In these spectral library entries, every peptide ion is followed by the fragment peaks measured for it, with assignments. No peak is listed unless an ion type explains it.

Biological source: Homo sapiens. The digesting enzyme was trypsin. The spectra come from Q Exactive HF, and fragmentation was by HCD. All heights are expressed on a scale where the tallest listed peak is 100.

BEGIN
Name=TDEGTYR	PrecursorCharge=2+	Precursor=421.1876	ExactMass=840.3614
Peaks
74.0606 ... 100 [a1] / 84.0448 ... 29 [immonium E-H2O] / 102.0551 ... 12 [immonium E] /
112.0871 ... 6 [immonium R-NH3] / 136.0754 ... 16 [immonium Y] / 158.0925 ... 7 [y1-NH3] /
175.1189 ... 59 [y1] / 189.0867 ... 45 [a2] / 199.0711 ... 5 [b2-H2O] /
217.0821 ... 62 [b2] / 328.1119 ... 4 [b3-H2O] / 338.1836 ... 14 [y2] /
439.2300 ... 5 [y3] / 496.2505 ... 45 [y4] / 625.2939 ... 28 [y5] /
740.3171 ... 7 [y6]
END
Match confidence: 99%

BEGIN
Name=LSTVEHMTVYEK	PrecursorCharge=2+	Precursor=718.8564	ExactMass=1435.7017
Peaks
102.0547 ... 13 [immonium E] / 110.0713 ... 46 [immonium H] / 129.1019 ... 100 [y1-H2O] /
130.0856 ... 51 [y1-NH3] / 136.0750 ... 72 [immonium Y] / 147.1123 ... 98 [y1] /
173.1275 ... 59 [a2] / 183.1121 ... 26 [b2-H2O] / 201.1223 ... 47 [b2] /
258.1440 ... 64 [y2-H2O] / 267.1066 ... 14 [int. EH] / 276.1545 ... 32 [y2] /
284.1583 ... 82 [b3-H2O] / 398.1480 ... 9 [int. EHM] / 439.2144 ... 44 [y3] /
568.2705 ... 12 [y9^2] / 618.7941 ... 31 [y10^2] / 639.3312 ... 47 [y5] /
662.3113 ... 35 [y11^2] / 667.3368 ... 9 [b6] / 710.3544 ... 9 [precursor-NH3^2] /
770.3719 ... 44 [y6] / 798.3730 ... 24 [b7] / 899.4284 ... 24 [b8] /
907.4354 ... 55 [y7] / 980.4742 ... 25 [b9-H2O] / 1018.4557 ... 12 [y8-H2O] /
1036.4659 ... 54 [y8] / 1135.5327 ... 11 [y9]
END
Match confidence: 99%